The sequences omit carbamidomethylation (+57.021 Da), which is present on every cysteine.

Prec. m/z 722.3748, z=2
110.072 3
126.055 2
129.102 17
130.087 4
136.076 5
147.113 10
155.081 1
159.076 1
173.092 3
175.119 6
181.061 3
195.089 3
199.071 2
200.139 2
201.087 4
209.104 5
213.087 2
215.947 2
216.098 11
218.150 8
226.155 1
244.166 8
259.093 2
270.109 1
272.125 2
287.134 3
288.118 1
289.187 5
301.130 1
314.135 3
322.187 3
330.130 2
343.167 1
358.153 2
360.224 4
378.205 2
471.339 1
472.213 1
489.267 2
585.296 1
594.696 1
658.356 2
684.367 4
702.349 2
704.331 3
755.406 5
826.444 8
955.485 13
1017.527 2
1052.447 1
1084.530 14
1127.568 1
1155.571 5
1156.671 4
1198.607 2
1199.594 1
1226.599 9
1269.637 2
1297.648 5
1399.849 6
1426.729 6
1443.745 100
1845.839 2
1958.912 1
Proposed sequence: RGEEIVAAEEAAAK
ID confidence: 0.99
Chemical formula: C60H102N18O23; Precursor mass error: -1.0 ppm; Share of listed intensity explained: 67%; Backbone bonds with an ion: 11 of 13; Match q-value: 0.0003; Taxon: Brachypodium distachyon; Measured neutral mass: 1442.735 Da
Peak assignments:
110.072 3 n/a
126.055 2 n/a
129.102 17 y(1)-H2O
130.087 4 y(1)-NH3
136.076 5 n/a
147.113 10 y(1)
155.081 1 n/a
159.076 1 n/a
173.092 3 n/a
175.119 6 n/a
181.061 3 n/a
195.089 3 n/a
199.071 2 n/a
200.139 2 y(2)-H2O
201.087 4 n/a
209.104 5 n/a
213.087 2 n/a
215.947 2 n/a
216.098 11 n/a
218.150 8 y(2)
226.155 1 n/a
244.166 8 n/a
259.093 2 n/a
270.109 1 n/a
272.125 2 int. AAE
287.134 3 n/a
288.118 1 n/a
289.187 5 y(3)
301.130 1 n/a
314.135 3 n/a
322.187 3 n/a
330.130 2 int. AEE
343.167 1 b(3)
358.153 2 n/a
360.224 4 y(4)
378.205 2 b(7)++
471.339 1 n/a
472.213 1 b(4)
489.267 2 y(5)
585.296 1 b(5)
594.696 1 n/a
658.356 2 n/a
684.367 4 b(6)
702.349 2 n/a
704.331 3 n/a
755.406 5 b(7)
826.444 8 b(8)
955.485 13 b(9)
1017.527 2 n/a
1052.447 1 n/a
1084.530 14 b(10)
1127.568 1 a(11)
1155.571 5 b(11)
1156.671 4 n/a
1198.607 2 a(12)
1199.594 1 n/a
1226.599 9 b(12)
1269.637 2 y(13)-H2O
1297.648 5 b(13)
1399.849 6 n/a
1426.729 6 n/a
1443.745 100 precursor
1845.839 2 n/a
1958.912 1 n/a

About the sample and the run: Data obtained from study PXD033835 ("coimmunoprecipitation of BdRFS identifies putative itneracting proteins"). The analysed material came from Brachypodium distachyon. The sample: material: leaf; health: healthy; extract: co-immunoprecipitation eluate, in-gel trypsin digest. Proteins were subjected to digestion with trypsin. Instrument of acquisition: Q Exactive HF. The software merged each recognised isotope cluster into one peak at charge 1.